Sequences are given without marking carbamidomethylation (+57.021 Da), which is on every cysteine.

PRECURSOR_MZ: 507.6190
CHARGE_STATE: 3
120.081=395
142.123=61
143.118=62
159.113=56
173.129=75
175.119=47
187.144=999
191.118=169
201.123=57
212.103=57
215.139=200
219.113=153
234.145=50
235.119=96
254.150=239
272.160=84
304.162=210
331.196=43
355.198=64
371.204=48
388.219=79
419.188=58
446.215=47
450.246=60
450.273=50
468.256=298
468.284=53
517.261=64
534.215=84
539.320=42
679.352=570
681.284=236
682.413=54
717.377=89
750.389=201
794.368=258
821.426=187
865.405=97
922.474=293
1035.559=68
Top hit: TIASLLTAAPNPHSK (99%)
Modifications: none; Formula: C67H113N19O21; Calculated mass: 1519.8358 Da; Share of listed intensity explained: 63%; Cleavages seen: 9 of 14; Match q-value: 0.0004; Neutral mass: 1519.835 Da; Order taken from the database: T1-I2, A3-L5, P10-N11, S14-K15
Ions assigned: a(2) at 187.144, y(6) at 679.352, y(4) at 468.256, y(9) at 922.474, internal-IAS-H2O at 254.150, y(7) at 750.389, b(2) at 215.139, y(8) at 821.426, internal-PH at 235.119, internal-IAS at 272.160, internal-SL-CO at 173.129, y(10) at 1035.559, b(4)-H2O at 355.198, y(4)-H2O at 450.246, internal-SL at 201.123, internal-PN at 212.103, b(7)-H2O at 682.413, b(5)-H2O at 468.284, y(2) at 234.145, y(3) at 371.204, internal-PNPH at 446.215

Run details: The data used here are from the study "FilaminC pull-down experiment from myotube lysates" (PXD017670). The study's record names Homo sapiens and Mus musculus. Sample details: strain: C2 myotubes; material: myotube lysate pull-down eluate (gel band). The digest was prepared with trypsin. Tandem mass spectra were obtained on Q Exactive. Where isotope peaks gave a fragment's charge, it was converted to its singly charged m/z.